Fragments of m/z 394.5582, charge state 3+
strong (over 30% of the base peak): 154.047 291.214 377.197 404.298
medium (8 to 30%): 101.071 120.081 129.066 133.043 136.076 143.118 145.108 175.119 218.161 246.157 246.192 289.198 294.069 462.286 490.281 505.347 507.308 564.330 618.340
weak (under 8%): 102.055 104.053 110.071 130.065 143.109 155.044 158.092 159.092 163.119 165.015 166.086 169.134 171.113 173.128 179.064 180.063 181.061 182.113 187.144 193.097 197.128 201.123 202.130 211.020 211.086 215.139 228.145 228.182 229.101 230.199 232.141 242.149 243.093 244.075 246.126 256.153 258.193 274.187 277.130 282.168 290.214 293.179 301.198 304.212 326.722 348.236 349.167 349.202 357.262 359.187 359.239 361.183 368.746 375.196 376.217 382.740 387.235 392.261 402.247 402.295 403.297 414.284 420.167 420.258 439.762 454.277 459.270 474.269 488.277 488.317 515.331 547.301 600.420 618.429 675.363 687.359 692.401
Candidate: [iTRAQ4plex]-TMLQC[Carbamidomethyl]LK[iTRAQ4plex] (99%)
Modifications: an iTRAQ 4-plex tag on the N-terminus, carbamidomethylation on C5 and an iTRAQ 4-plex tag on K7 | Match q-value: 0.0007 | From protein: Golgi apparatus protein 1 (Glg1, Q61543) | Order taken from the database: none
Peak labels: 291.214 (y1) | 404.298 (y2) | 377.197 (b2) | 490.281 (b3) | 246.157 (b1) | 145.108 (intact tag) | 133.043 (imm C(cam)) | 462.286 (a3) | 564.330 (y3) | 618.340 (b4) | 101.071 (imm Q) | 218.161 (a1) | 349.202 (a2) | 675.363 (y4-NH3) | 547.301 (y3-NH3) | 274.187 (y1-NH3) | 359.187 (b2-H2O) | 104.053 (imm M) | 242.149 (int(LQ))

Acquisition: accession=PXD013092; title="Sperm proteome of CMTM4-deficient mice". Sampled organism(s): Mus musculus. Experimental condition: material: sperm; itraq mix: Cmtm4 knockout and wild type. The peptides come from proteins digested with trypsin. The spectra were recorded on Q Exactive.